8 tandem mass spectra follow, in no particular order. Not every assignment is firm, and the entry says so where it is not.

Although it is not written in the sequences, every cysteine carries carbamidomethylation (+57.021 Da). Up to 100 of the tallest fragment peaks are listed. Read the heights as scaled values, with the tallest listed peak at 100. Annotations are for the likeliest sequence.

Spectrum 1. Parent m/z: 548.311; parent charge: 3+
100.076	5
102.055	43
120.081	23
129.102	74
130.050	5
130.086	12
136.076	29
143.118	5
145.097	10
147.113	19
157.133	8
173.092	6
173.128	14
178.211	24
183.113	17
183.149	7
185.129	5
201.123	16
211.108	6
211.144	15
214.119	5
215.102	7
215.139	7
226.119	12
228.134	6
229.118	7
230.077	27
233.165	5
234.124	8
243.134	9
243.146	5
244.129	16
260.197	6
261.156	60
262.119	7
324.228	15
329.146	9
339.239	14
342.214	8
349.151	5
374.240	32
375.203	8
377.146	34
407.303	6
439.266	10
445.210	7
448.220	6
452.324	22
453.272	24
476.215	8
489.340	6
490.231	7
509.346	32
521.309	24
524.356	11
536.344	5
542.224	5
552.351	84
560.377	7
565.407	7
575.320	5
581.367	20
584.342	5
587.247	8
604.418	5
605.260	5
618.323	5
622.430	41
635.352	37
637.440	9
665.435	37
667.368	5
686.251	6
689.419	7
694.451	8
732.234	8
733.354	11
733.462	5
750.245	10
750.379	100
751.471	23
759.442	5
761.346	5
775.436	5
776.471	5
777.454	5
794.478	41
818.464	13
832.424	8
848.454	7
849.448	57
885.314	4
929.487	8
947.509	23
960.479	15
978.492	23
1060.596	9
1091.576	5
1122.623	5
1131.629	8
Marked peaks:
ion	m/z
imm. E	102.055
imm. F	120.081
y1-H2O	129.102
y1-NH3	130.086
y1	147.113
a2	185.129
y2-H2O	243.146
y2-NH3	244.129
y2	261.156
int. PLL	324.228
int. VDN	329.146
int. LKP	339.239
y3	374.240
int. NFI	375.203
int. DNF	377.146
int. LKPL	452.324
int. PLLE	453.272
int. VDNF	476.215
int. DNFI	490.231
y4	521.309
y5-NH3	618.323
y5	635.352
int. PLLEVD	667.368
y6-NH3	733.354
y6	750.379
y7-NH3	832.424
y7	849.448
y8-H2O	960.479
y8	978.492
y9	1091.576
Call: (ac)-GLKPLLEVDNFINK with an M+1 precursor
Reliability: secure
Other contenders: none

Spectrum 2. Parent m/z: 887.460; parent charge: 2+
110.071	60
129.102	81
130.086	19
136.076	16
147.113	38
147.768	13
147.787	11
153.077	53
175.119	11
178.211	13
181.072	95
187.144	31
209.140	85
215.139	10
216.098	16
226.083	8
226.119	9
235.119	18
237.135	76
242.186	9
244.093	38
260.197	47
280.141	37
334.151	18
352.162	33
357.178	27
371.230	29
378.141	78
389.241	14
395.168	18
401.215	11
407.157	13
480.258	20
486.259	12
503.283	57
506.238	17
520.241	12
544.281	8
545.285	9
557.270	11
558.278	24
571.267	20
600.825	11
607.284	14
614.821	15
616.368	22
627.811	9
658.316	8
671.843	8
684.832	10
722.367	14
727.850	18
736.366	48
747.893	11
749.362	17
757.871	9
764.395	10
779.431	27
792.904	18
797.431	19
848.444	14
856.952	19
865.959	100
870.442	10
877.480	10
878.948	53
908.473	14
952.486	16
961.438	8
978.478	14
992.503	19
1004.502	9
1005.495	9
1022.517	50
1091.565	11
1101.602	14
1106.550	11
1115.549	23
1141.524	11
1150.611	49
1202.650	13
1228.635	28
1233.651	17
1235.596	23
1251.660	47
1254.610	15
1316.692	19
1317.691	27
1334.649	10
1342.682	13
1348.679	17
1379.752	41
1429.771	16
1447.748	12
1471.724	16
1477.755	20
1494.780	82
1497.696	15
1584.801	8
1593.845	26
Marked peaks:
ion	m/z
imm. H	110.071
y1-H2O	129.102
y1-NH3	130.086
imm. Y	136.076
y1	147.113
y2-H2O	242.186
y2	260.197
int. INE	357.178
y3-H2O	371.230
y3	389.241
int. NEY	407.157
y4-NH3	486.259
y4	503.283
int. NEYI	520.241
y5	616.368
y12(2+)	747.893
y6	779.431
y13(2+)	797.431
y7	908.473
y8-H2O	1004.502
y8-NH3	1005.495
y8	1022.517
y9	1150.611
y10-H2O	1233.651
y10	1251.660
y11	1379.752
y12-NH3	1477.755
y12	1494.780
y13	1593.845
Call: (ac)-HVDKTKNEYINEIK with an M+1 precursor
Reliability: probable
Other contenders: none

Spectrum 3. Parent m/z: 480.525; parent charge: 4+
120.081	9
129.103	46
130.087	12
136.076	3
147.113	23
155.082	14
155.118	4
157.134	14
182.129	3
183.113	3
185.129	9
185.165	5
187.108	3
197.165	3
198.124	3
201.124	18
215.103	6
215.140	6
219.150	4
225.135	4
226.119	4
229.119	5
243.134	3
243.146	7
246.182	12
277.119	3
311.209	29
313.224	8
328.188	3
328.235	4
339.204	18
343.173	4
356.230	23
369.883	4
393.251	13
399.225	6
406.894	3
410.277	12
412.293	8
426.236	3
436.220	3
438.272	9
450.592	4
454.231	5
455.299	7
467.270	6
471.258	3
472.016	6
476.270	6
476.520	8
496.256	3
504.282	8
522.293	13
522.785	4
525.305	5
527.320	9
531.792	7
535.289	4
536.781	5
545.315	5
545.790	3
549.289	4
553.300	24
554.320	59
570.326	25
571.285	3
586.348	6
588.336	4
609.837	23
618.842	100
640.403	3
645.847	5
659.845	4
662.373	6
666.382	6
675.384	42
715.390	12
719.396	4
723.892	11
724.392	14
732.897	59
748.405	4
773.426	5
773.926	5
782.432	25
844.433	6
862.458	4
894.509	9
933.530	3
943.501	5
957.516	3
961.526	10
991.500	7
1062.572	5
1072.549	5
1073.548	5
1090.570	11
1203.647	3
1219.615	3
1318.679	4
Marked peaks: no assignments
Call: none found

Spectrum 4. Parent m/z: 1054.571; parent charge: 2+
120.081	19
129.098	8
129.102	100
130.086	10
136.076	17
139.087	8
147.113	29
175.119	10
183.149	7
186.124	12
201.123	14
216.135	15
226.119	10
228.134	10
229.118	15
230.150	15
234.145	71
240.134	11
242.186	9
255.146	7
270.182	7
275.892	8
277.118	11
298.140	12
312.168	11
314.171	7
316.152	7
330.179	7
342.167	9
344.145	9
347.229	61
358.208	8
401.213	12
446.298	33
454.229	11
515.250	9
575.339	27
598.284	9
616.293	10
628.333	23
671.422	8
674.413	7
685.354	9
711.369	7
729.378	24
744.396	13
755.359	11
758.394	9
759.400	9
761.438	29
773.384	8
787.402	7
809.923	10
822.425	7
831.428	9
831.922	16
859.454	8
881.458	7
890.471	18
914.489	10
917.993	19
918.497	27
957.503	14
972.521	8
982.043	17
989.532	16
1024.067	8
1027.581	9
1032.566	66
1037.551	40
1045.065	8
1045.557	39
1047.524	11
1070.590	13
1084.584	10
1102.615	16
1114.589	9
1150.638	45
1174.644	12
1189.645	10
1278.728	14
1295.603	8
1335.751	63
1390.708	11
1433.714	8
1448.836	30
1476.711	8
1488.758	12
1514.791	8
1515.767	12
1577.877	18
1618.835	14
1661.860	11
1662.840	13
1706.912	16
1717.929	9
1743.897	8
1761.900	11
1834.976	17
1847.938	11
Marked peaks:
ion	m/z
imm. F	120.081
y1-H2O	129.102
y1-NH3	130.086
y1	147.113
y2-H2O	216.135
y2	234.145
int. ESV-H2O	298.140
int. ESV	316.152
y3	347.229
y4	446.298
y5	575.339
y6	674.413
y7	761.438
y17(2+)	917.993
y17(2+) M+1	918.497
y18(2+)	982.043
y9	1037.551
p-NH3(2+)	1045.065
p-NH3(2+) M+1	1045.557
y10	1150.638
y11	1278.728
y12	1335.751
y13	1448.836
y14	1577.877
y15	1706.912
y17	1834.976
Call: (ac)-TKGAEELGKLFESVEVLSK with an M+2 precursor
Reliability: secure
Other contenders: none

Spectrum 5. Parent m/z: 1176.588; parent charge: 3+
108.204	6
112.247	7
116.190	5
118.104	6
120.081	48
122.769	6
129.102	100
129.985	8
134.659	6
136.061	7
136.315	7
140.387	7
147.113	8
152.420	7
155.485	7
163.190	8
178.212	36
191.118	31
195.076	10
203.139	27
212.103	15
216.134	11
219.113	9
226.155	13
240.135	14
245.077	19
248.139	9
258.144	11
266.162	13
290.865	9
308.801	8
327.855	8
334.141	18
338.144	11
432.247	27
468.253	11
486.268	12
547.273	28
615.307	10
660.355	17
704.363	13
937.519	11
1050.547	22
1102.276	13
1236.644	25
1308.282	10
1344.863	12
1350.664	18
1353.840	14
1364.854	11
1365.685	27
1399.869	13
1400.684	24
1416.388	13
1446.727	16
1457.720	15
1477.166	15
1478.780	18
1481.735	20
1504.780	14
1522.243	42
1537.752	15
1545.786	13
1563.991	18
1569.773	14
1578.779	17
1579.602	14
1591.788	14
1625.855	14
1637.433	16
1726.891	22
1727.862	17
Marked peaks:
ion	m/z
imm. F	120.081
y1-H2O	129.102
y1	147.113
y2-H2O	258.144
y4	432.247
b4-NH3	468.253
y5	547.273
y6	660.355
y9	1050.547
y11	1236.644
y24(2+)	1350.664
y12	1365.685
y26(2+)	1457.720
y13	1478.780
y27(2+)	1522.243
y28-H2O(2+)	1569.773
y28(2+)	1578.779
y14	1625.855
y15	1726.891
Call: (ac)-NSKLEITVDENN(deam)SDAKTFLESVNYIIDGVEK
Reliability: outside chance
Other contenders: (ac)-NSKLEITVDEN(deam)NSDAKTFLESVNYIIDGVEK (outside chance); (ac)-NSKLEITVDENNSDAKTFLESVNYIIDGVEK with an M+1 precursor (outside chance); (ac)-N(deam)SKLEITVDENNSDAKTFLESVNYIIDGVEK (outside chance)

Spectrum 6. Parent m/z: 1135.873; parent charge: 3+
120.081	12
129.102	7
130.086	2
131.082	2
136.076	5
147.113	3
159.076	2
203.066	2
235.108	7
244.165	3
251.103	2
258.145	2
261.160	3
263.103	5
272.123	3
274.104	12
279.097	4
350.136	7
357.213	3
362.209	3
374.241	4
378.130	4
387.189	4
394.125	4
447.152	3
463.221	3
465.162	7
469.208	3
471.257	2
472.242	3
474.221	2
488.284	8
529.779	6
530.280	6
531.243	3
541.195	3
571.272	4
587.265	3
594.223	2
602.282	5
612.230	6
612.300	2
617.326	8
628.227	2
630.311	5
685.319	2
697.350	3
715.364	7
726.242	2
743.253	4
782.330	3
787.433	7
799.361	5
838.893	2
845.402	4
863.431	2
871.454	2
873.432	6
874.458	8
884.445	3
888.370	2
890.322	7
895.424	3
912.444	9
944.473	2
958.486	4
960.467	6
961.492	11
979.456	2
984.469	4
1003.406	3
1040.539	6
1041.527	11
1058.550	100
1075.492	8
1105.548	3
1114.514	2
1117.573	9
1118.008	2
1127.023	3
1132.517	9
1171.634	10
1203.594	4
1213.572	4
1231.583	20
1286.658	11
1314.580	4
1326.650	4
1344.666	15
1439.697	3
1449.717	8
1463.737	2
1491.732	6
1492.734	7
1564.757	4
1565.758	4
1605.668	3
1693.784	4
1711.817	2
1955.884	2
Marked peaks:
ion	m/z
imm. F	120.081
y1-H2O	129.102
y1-NH3	130.086
a2	131.082
imm. Y	136.076
y1	147.113
b2	159.076
int. DS	203.066
int. FS	235.108
int. DY-CO	251.103
int. LSG	258.145
int. IF	261.160
int. DF	263.103
int. N(deam)GV	272.123
b3	274.104
int. DY	279.097
int. FSD	350.136
y3-NH3	357.213
y3	374.241
int. DFD	378.130
b4	387.189
int. DYD	394.125
int. IFSD	463.221
int. SDFD	465.162
y4-NH3	471.257
y9-H2O(2+)	472.242
b5	474.221
y4	488.284
y10(2+)	529.779
y10(2+) M+1	530.280
b6	531.243
int. DFDY	541.195
int. PSSGLE	571.272
b7-H2O	612.300
y5	617.326
b7	630.311
y7	787.433
b17-NH3(2+)	838.893
b9	873.432
y8	874.458
y9-NH3	944.473
b10	960.467
y9	961.492
y10-H2O	1040.539
y10-NH3	1041.527
y10	1058.550
b11	1075.492
b12-H2O	1114.514
b12	1132.517
y11	1171.634
a13	1203.594
b13-H2O	1213.572
b13	1231.583
y12	1286.658
b14-H2O	1326.650
b14	1344.666
y13	1449.717
a15	1463.737
b15	1491.732
b15 M+1	1492.734
y14	1564.757
y14 M+1	1565.758
b17	1693.784
y15	1711.817
b19	1955.884
Call: SADLSGVKDSN(deam)GVIFSDFDYDIPSSGLENNIK with an M+1 precursor
Reliability: secure
Other contenders: none

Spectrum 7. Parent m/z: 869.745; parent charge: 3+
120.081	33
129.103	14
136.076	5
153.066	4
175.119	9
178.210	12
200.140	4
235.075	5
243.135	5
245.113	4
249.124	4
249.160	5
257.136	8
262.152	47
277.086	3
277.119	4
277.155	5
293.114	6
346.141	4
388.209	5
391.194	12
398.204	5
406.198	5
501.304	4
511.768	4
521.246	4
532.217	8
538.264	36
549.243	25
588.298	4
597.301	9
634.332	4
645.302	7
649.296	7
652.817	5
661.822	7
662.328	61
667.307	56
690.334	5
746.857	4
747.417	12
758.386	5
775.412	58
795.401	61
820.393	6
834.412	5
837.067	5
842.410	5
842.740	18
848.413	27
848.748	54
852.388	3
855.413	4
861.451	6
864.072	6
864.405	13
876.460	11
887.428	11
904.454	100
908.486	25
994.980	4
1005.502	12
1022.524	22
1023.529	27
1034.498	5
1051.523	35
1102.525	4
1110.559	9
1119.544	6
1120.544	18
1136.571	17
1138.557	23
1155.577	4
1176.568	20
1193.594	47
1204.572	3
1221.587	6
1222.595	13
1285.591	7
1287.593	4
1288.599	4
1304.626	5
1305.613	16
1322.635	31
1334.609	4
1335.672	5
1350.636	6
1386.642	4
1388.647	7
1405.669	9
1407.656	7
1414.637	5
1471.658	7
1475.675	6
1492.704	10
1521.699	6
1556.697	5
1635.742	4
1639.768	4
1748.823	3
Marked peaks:
ion	m/z
imm. F	120.081
imm. Y	136.076
y1	175.119
int. SM(ox)	235.075
int. EI	243.135
int. EF-CO	249.124
y2	262.152
int. M(ox)E	277.086
int. EF	277.119
int. YE	293.114
y3	391.194
y6(2+)	398.204
int. YEI	406.198
y8(2+)	511.768
y4	538.264
y10-H2O(2+)	588.298
y10(2+)	597.301
y5-H2O	649.296
y11-H2O(2+)	652.817
y11(2+)	661.822
y11(2+) M+1	662.328
y5	667.307
y6	795.401
y14-CH4SO(2+)	820.393
y14(2+)	852.388
y7	908.486
y8-NH3	1005.502
y8	1022.524
y8 M+1	1023.529
b9-H2O	1119.544
b9-H2O M+1	1120.544
y9	1136.571
y10-NH3	1176.568
y10	1193.594
y11-H2O	1304.626
y11-NH3	1305.613
y11	1322.635
y12-CH4SO	1405.669
y13-CH4SO	1492.704
y13	1556.697
y14-CH4SO	1639.768
Call: (ac)-GRYEIIEFSM(ox)EGNNLKEFESR with an M+1 precursor
Reliability: secure
Other contenders: none

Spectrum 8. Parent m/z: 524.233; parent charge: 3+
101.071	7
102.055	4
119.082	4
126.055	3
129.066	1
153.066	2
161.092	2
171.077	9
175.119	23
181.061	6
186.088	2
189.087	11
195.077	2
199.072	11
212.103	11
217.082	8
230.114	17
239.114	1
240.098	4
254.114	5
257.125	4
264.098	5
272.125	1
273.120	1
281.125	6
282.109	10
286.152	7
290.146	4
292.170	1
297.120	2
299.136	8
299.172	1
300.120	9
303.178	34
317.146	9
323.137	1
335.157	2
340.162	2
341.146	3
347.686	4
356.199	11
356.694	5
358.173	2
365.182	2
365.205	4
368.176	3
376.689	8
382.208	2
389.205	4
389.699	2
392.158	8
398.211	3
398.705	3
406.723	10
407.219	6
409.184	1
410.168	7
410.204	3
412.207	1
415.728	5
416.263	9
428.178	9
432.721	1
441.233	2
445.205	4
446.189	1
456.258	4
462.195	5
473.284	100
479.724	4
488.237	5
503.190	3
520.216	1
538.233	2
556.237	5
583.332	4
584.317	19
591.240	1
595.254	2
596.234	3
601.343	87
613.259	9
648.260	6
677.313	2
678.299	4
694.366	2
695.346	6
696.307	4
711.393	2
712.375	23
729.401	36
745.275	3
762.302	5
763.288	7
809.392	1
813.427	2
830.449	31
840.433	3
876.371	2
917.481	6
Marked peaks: no assignments
Call: no reliable match

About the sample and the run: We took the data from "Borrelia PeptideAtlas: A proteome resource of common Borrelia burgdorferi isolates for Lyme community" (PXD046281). The analysed material came from Borreliella burgdorferi.